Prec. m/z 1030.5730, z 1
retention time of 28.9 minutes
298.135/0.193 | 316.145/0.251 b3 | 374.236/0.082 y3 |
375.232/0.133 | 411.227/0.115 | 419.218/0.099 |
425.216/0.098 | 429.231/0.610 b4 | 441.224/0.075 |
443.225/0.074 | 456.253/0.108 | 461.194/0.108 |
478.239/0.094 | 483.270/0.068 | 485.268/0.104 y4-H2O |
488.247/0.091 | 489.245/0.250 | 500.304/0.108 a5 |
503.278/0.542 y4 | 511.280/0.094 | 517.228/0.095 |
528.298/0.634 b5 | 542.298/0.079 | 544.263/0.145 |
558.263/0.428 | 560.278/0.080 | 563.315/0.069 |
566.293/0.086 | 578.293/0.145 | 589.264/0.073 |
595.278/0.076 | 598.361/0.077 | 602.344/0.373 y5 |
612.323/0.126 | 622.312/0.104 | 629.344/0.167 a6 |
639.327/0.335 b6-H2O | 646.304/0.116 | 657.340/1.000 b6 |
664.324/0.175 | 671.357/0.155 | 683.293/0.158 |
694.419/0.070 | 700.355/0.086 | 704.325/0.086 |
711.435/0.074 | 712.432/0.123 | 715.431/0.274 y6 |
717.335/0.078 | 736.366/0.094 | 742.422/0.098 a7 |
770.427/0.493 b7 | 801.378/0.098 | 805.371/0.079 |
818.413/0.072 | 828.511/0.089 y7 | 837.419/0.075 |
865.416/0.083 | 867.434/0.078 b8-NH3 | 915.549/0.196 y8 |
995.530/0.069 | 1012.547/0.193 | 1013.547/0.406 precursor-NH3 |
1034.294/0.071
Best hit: DSILVEINK
Reliability: secure, 99%
Elemental formula: C45H79N11O16
Precursor error: -4.8 ppm
Explained intensity: 53%
Bonds covered: 7 of 8
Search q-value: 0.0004
Protein match: Plexin-B2 (PLXNB2, O15031)
Organism: Homo sapiens
Neutral mass: 1029.566 Da
Order not fixed by the main ion series: N8-K9

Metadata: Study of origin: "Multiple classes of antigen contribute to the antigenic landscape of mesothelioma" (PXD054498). Sample: Homo sapiens. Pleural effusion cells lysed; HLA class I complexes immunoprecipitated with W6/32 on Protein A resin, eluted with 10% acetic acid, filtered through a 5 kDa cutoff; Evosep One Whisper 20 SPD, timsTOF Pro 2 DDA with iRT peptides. Experimental condition: material: pleural effusion cells; clinical group: epithelioid malignant pleural mesothelioma; extract: HLA class I peptides (W6/32 immunoprecipitation). Keep in mind that nobody digested this sample with a protease before measuring it. Analysis was carried out on Bruker Daltonics timsTOF series.